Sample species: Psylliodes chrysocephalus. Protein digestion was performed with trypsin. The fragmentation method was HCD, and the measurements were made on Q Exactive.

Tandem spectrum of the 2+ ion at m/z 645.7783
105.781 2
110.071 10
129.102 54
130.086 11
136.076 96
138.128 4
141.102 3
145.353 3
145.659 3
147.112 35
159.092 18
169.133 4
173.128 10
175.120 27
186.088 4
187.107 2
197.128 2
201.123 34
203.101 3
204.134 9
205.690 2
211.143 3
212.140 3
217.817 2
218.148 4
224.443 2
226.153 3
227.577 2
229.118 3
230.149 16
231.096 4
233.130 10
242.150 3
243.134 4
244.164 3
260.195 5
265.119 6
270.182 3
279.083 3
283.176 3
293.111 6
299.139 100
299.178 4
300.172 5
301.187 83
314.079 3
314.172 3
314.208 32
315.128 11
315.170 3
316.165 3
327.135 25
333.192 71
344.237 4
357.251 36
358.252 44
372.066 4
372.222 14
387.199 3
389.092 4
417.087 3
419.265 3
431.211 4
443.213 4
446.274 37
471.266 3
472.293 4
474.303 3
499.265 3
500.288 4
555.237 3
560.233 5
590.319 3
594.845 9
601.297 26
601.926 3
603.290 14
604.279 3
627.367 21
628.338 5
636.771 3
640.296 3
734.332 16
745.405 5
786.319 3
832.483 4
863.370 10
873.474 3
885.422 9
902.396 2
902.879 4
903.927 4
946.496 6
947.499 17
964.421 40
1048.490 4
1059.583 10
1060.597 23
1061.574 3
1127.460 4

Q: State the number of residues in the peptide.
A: Residue count: 11.

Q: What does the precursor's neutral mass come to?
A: A neutral mass of 1289.542 Da follows from (m/z − 1.00728) × 2.

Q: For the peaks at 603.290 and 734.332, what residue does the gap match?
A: The peaks are 131.042 apart, matching methionine (M) with residue mass 131.040.

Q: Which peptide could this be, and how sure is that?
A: YYTEMC[Carbamidomethyl]AAPGK
Estimated probability: 0.99
Alternative assignments: none found

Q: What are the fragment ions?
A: 129.102 is y1-H2O, 130.086 is y1-NH3, 136.076 is Y immonium, 147.112 is y1, 187.107 is y2-NH3, 204.134 is y2, 283.176 is y3-H2O, 299.139 is a2, 301.187 is y3, 327.135 is b2, 372.222 is y4, 555.237 is y10-H2O++, 603.290 is y6, 636.771 is prec-H2O++, 734.332 is y7, 863.370 is y8, 964.421 is y9

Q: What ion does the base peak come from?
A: The identity of the m/z 299.139 peak is a2: the first 2 residues (YY), charge 1+, minus CO.

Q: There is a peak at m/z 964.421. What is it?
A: Identity of m/z 964.421: y9 - the last 9 residues (TEMCAAPGK), charge 1+.

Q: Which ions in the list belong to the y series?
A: y1, y2, y3, y4, y6, y7, y8 and y9.

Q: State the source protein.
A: Phosphoglucomutase-2 (PSYICH_LOCUS2845, A0A9P0CMF2), residues 555 to 565.